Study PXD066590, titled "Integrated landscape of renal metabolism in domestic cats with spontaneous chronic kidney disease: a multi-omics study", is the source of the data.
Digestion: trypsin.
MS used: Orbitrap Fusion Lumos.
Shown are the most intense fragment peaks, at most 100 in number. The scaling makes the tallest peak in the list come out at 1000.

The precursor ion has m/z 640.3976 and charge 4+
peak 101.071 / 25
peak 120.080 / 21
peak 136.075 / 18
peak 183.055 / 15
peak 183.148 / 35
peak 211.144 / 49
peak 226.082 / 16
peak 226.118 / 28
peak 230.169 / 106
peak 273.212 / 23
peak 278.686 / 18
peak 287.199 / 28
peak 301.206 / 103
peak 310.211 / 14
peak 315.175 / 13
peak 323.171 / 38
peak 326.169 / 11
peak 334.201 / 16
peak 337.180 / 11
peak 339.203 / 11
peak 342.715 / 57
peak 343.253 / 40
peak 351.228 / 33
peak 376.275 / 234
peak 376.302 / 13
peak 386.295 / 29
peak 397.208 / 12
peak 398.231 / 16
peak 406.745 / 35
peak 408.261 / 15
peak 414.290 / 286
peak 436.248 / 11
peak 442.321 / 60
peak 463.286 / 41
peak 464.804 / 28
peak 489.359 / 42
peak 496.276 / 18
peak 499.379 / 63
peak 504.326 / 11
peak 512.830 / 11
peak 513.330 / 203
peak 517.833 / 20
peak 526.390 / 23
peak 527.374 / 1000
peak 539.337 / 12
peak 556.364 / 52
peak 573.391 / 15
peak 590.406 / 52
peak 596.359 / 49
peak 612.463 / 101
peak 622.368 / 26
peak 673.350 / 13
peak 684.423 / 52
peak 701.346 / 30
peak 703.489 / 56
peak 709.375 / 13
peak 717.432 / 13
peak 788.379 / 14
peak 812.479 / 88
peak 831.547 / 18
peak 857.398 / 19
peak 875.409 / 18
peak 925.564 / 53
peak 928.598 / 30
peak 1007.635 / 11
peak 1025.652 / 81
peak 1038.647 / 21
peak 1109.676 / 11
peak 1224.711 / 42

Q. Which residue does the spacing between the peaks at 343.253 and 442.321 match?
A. The match is valine (V): gap 99.068, residue mass 99.068.

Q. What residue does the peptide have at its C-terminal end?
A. It is lysine (K).

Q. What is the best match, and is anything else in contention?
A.
1. [TMT6plex]-LVNQQLLADPLVPPQLTIK[TMT6plex] (0.99)

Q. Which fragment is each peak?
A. 101.071 (imm(Q)), 230.169 (whole tag), 310.211 (internal PLV), 323.171 (internal PPQ), 326.169 (internal DPL), 339.203 (internal PQL), 343.253 (b1), 376.275 (y1), 397.208 (internal LADP), 442.321 (b2), 464.804 (y6(2+)), 489.359 (y2), 504.326 (y7-H2O(2+)), 513.330 (y7(2+)), 539.337 (b3-NH3), 556.364 (b3), 590.406 (y3), 684.423 (b4), 703.489 (y4), 812.479 (b5), 831.547 (y5), 925.564 (b6), 928.598 (y6), 1007.635 (y7-H2O), 1025.652 (y7), 1038.647 (b7), 1109.676 (b8), 1224.711 (b9)

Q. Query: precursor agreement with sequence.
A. That is an error of 0.0 ppm, since the calculated m/z is 640.3976.